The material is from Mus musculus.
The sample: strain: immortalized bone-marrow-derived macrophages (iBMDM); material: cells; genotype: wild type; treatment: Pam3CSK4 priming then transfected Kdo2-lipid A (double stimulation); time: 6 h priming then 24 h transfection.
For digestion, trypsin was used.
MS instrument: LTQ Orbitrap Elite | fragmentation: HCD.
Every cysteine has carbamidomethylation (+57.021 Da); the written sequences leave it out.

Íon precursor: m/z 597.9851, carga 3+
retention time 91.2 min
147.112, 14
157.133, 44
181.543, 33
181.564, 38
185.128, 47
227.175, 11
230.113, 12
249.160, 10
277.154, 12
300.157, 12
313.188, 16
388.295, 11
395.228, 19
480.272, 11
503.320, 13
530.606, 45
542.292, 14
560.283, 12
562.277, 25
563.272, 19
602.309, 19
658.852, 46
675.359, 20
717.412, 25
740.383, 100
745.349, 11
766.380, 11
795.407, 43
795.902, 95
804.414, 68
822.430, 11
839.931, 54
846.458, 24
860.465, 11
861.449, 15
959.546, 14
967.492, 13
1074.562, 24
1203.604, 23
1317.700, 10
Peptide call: LAQYLEDLEDVDLKK
Probability correct: 99%
PTMs: none | Chemical formula: C80H130N18O28 | Monoisotopic mass: 1790.9302 Da | Explained intensity: 67% | Backbone bonds with an ion: 12 of 14 | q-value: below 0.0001 | Protein: NACHT, LRR and PYD domains-containing protein 3 (Nlrp3, Q8R4B8) | Protein's organism: Mus musculus | Neutral mass: 1790.933 Da
Assignments:
| m/z | ion |
|---|---|
| 147.112 | y1+ |
| 388.295 | y3+ |
| 503.320 | y4+ |
| 717.412 | y6+ |
| 846.458 | y7+ |
| 959.546 | y8+ |
| 480.272 | y8++ |
| 1074.562 | y9+ |
| 1203.604 | y10+ |
| 602.309 | y10++ |
| 658.852 | y11++ |
| 740.383 | y12++ |
| 804.414 | y13++ |
| 839.931 | y14++ |
| 185.128 | b2+ |
| 313.188 | b3+ |
| 795.407 | y13-H2O++ |
| 795.902 | y13-NH3++ |
| 157.133 | a2+ |
| 249.160 | int(YL-CO) |
| 277.154 | int(YL) |